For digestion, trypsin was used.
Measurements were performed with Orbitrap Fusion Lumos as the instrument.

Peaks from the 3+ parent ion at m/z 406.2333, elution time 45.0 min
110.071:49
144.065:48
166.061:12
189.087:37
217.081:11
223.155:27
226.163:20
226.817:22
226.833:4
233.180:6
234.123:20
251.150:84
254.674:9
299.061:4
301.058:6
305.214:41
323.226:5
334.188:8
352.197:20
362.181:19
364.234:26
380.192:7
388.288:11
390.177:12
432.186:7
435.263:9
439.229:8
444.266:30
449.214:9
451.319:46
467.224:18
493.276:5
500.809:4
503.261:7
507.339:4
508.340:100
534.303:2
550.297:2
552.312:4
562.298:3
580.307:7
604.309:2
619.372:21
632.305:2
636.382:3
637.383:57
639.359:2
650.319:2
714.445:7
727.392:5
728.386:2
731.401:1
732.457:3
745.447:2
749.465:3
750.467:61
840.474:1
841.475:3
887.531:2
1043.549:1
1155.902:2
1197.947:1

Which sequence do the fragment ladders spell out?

Neutral precursor mass: 1215.678 Da, from m/z 406.2333 at charge 3+.

y-ion ladder, read starting at the C-terminus, from H2O plus a proton (19.018):
y1 451.319: +432.301 = K(+304.21)
y2 508.340: +57.021 = G
y3 637.383: +129.043 = E
y4 750.467: +113.084 = L/I
y5 887.531: +137.064 = H
Last y -> MH+ (whole peptide): 329.15 = residues not identified by this step

We read the b series from the N-terminus, starting from a proton (1.007):
b2 217.081: +216.074 = a gap consistent with C + L/I, or D + T, or E + S
b4 467.224: +250.143 = a gap consistent with H + L/I
b5 580.307: +113.083 = L/I
Delta mass, final b ion to full peptide (MH+ minus water): 618.37 = a gap consistent with K(+304.21) + W

Across the two ladders, b 217.081 to the complement of y 887.531: 113.08 = L/I

These steps get as far as [gap 216.074]LHLEGK(+304.21), leaving the gaps open. Read L as L or I.

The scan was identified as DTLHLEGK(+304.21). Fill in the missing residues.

- DT: calculated 216.075, observed 216.074
Whole peptide: calculated 1215.678 Da, measured 1215.678.

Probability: 99%
Fragment annotation: 508.34 (y2), 251.15 (internal LH), 750.47 (y4), 637.38 (y3), 110.07 (immonium H), 451.32 (y1), 305.21 (whole tag), 189.09 (a2), 444.27 (y5++), 223.16 (internal LH-CO), 364.23 (internal LHL), 619.37 (y3-H2O), 226.16 (y1++), 352.20 (internal TLH), 362.18 (internal HLE-H2O), 467.22 (b4), 217.08 (b2), 435.26 (y5-H2O++), 449.21 (b4-H2O), 254.67 (y2++), 439.23 (a4), 334.19 (internal TLH-H2O), 580.31 (b5), 380.19 (internal HLE), 493.28 (internal LHLE), 500.81 (y6++), 552.31 (a5), 562.30 (b5-H2O), 732.46 (y4-H2O), 887.53 (y5)